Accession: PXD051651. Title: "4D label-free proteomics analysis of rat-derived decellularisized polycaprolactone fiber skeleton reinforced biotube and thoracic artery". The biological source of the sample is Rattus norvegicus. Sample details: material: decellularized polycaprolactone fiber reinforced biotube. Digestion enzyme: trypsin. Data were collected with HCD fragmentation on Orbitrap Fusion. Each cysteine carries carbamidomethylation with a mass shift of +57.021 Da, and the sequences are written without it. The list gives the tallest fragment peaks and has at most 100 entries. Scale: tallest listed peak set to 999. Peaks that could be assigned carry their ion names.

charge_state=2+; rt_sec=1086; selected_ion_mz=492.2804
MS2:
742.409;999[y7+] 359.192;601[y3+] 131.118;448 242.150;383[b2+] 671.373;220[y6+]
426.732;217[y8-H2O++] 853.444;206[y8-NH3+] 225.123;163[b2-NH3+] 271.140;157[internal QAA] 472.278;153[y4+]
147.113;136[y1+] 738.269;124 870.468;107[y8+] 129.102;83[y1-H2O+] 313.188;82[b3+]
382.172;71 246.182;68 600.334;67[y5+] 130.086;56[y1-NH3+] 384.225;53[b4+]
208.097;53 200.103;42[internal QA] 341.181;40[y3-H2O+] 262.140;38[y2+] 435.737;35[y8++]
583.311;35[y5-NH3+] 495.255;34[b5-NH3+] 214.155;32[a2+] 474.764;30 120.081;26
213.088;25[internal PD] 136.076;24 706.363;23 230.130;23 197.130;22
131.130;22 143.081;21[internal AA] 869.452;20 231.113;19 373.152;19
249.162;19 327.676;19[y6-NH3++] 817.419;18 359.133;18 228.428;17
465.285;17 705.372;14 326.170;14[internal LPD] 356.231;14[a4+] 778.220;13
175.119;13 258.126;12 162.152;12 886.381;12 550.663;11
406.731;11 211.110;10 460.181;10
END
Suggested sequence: LQAAQLPDK
Confidence: 0.99
Competing matches: none
Modified residues: none
Theoretical neutral mass: 982.5447 Da
Precursor mass error: +1.5 ppm
Bonds covered: 8 of 8
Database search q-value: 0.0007
Neutral mass: 982.546 Da
Residues the ladder does not order: none